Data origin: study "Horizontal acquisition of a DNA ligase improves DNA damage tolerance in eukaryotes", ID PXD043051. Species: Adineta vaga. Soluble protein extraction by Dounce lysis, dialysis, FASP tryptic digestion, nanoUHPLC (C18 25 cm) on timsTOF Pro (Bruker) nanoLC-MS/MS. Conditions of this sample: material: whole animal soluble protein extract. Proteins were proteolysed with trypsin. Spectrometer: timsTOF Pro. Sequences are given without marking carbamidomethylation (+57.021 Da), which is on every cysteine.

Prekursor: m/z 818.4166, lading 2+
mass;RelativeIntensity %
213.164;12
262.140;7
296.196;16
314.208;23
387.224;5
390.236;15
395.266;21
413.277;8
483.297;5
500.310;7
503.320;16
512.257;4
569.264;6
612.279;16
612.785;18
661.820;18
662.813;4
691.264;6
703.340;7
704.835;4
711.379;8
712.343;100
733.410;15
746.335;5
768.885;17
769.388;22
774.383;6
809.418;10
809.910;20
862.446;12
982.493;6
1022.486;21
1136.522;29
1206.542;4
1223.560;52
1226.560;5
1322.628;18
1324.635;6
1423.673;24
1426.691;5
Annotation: y12^2 at 712.343 | y10 at 1223.560 | y9 at 1136.522 | y12 at 1423.673 | b3 at 314.208 | y13^2 M+1 at 769.388 | y8 at 1022.486 | b4-18 at 395.266 | prec-17^2 at 809.910 | y11^2 at 661.820 | y11 at 1322.628 | y10^2 M+1 at 612.785 | y13^2 at 768.885 | b3-18 at 296.196 | y4 at 503.320 | y10^2 at 612.279 | y3 at 390.236 | y6 at 733.410 | y7 at 862.446 | prec-18^2 at 809.418 | b4 at 413.277 | b5 at 500.310 | y12-18^2 at 703.340 | y2 at 262.140 | b7 at 774.383 | y10-17 at 1206.542
Candidates:
* VITVSNCETELKDK [99%]
Mods: only the fixed ones | Formula: C68H118N18O26S | Monoisotopic mass: 1634.8185 Da | Precursor error: +0.1 ppm | Share of listed intensity explained: 87% | Observed mass: 1634.819 Da | Residues the ladder does not order: T9-E10, D13-K14